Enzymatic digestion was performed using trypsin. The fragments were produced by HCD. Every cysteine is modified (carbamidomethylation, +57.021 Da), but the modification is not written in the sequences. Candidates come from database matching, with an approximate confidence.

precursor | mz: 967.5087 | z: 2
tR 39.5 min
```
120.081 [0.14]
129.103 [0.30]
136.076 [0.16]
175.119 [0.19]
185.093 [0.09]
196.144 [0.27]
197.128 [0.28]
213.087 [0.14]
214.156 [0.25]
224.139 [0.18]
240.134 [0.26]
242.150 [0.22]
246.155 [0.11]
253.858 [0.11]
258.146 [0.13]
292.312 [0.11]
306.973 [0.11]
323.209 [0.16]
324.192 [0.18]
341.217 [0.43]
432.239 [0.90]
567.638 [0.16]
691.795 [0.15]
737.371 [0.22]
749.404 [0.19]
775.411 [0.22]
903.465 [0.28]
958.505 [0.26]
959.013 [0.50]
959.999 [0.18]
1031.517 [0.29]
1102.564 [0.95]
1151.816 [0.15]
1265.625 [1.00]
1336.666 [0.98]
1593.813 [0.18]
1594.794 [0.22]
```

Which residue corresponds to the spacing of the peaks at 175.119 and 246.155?
A gap of 71.036 fits alanine (A), residue mass 71.037.

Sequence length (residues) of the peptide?
Peptide length = 16 residues.

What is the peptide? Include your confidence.
  ARIEKAYAQQLTEWAR | probable, 90%

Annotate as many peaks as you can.
ion	m/z
y(10)	1265.625
y(11)	1336.666
y(9)	1102.564
y(3)	432.239
precursor-NH3^2	959.013
y(8)	1031.517
y(7)	903.465
internal EK-H2O	240.134
precursor-H2O^2	958.505
internal QL-CO	214.156
y(6)	775.411
internal QL	242.150
y(1)	175.119
y(13)	1593.813
imm(Y)	136.076
internal EK	258.146
y(2)	246.155

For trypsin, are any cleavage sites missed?
2 altogether: after R2 and K5.

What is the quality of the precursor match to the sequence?
The mass error is -7.3 ppm, as the calculated m/z is 967.5158.